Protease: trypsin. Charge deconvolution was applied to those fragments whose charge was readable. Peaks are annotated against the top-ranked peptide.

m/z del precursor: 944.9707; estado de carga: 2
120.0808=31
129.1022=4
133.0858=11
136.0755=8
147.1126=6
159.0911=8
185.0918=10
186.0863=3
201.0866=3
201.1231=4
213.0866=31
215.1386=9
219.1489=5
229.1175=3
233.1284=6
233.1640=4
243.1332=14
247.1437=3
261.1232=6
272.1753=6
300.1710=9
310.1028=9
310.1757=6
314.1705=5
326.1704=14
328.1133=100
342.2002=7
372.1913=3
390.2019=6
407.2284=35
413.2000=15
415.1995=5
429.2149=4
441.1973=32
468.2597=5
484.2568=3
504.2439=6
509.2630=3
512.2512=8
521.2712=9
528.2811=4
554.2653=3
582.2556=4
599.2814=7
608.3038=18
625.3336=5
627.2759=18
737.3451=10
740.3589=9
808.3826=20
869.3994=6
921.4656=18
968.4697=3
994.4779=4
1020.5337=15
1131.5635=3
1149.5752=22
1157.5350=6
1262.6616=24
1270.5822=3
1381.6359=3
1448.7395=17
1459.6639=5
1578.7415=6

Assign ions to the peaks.
y1-H2O at 129.1022, immonium Y at 136.0755, y1 at 147.1126, immonium W at 159.0911, a2 at 185.0918, AE internal at 201.0866, DL-CO internal at 201.1231, b2 at 213.0866, LE-CO internal at 215.1386, DL internal at 229.1175, PY-CO internal at 233.1284, LE internal at 243.1332, PY internal at 261.1232, LW-CO internal at 272.1753, LW internal at 300.1710, b3-H2O at 310.1028, y2 at 310.1757, LAE internal at 314.1705, PDL internal at 326.1704, b3 at 328.1133, LEV internal at 342.2002, y3-NH3 at 390.2019, y3 at 407.2284, a4 at 413.2000, DLW internal at 415.1995, WLE internal at 429.2149, b4 at 441.1973, y4-NH3 at 504.2439, PDLW internal at 512.2512, y4 at 521.2712, DLWL internal at 528.2811, a5 at 599.2814, y5 at 608.3038, PDLWL internal at 625.3336, b5 at 627.2759, y6 at 737.3451, b6 at 740.3589, y7 at 808.3826, b7 at 869.3994, y8 at 921.4656, b8 at 968.4697, y9 at 1020.5337, y10-H2O at 1131.5635, y10 at 1149.5752, y11 at 1262.6616, y12 at 1448.7395

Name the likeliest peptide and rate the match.
DPDLWLEVLAESNPYK [0.99]